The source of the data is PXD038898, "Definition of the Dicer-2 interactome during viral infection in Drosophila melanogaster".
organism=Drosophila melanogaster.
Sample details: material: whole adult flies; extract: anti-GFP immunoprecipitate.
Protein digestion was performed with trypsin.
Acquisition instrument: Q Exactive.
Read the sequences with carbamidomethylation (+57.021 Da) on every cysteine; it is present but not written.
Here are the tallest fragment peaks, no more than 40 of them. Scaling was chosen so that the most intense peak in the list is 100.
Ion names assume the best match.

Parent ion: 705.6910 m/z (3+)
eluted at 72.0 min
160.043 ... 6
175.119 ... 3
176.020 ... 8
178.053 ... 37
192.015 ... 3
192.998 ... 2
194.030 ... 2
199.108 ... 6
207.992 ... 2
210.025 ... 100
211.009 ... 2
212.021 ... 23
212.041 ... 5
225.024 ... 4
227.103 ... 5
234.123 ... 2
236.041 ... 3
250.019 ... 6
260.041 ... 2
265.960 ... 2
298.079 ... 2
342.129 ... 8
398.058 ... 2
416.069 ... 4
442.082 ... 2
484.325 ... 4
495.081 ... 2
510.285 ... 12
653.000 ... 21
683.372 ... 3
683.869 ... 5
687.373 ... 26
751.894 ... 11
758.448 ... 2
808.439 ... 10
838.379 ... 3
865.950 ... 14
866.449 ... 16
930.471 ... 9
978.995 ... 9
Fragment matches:
175.119  y1 +R
484.325  y4 +PVI
687.373  y12++
751.894  y13++ +E
808.439  y14++ +I
865.950  y15++ +D
930.471  y16++ +E
978.995  y17++ +P
653.000  y17+++
342.129  int PED
866.449  y15++ isotope
Peptide matches: {"SAPEDIEPGREQQGHPVIR": "high"}
Modified residues: none; Molecular formula: C89H143N29O31; Calculated monoisotopic mass: 2114.0505 Da; Mass error: +0.3 ppm; Share of listed intensity explained: 34%; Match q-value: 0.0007; Precursor neutral mass: 2114.051 Da; Residues whose order the peaks leave open: S1-A2, P8-H15, P16-I18